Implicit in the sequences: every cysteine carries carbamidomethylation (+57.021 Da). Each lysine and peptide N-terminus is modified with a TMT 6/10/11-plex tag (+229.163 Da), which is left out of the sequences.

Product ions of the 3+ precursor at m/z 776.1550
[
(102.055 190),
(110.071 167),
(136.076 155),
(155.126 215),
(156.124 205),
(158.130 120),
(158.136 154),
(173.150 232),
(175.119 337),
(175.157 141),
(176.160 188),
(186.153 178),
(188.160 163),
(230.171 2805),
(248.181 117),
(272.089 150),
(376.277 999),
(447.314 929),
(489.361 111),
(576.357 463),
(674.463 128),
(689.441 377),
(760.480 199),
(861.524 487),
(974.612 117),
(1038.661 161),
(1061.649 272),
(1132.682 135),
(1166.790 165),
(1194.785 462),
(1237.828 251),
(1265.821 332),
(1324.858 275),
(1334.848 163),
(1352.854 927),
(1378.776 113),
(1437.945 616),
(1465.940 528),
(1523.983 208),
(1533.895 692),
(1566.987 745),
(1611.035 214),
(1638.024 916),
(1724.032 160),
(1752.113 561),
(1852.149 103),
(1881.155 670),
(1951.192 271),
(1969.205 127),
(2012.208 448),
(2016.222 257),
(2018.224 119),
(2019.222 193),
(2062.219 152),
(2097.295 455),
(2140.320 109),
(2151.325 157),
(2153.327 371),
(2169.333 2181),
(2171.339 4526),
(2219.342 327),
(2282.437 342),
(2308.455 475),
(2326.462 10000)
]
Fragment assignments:
ion	m/z
precursor	2326.46
intact tag	230.17
y1	376.28
y2	447.31
b6	1352.85
b9	1638.02
b8	1566.99
a7	1437.95
b7	1465.94
y6	861.52
y3	576.36
b4	1194.79
y4	689.44
b5	1265.82
a6	1324.86
y8	1061.65
b12	1951.19
a5	1237.83
y5	760.48
imm. E	102.06
a4	1166.79
b6-18	1334.85
imm. Y	136.08
y9	1132.68
b2	674.46
y7	974.61
Likeliest peptide: SKYKASITALEAK (very high, 99%)
Molecular formula: C95[13C]16H188N20[15N]4O28 | Calculated monoisotopic mass: 2325.4443 Da | Error: -0.5 ppm | Share of listed intensity explained: 59% | Observed mass: 2325.443 Da | Stretches of unproven order: S1-K2, Y3-K4

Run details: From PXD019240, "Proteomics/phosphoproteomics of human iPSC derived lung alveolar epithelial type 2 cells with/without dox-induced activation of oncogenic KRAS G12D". The material is from Homo sapiens. Recorded for this sample: strain: iPSC line with NKX2-1 GFP and SFTPC tdTomato reporters; material: iPSC-derived alveolar epithelial type 2 cells; genotype: doxycycline-inducible KRAS G12D in AAVS1; extract: whole proteome; tmt mix: doxycycline vs vehicle. Protein digestion was performed with trypsin. Measured on Q Exactive HF-X. Charge deconvolution was applied to those fragments whose charge was readable.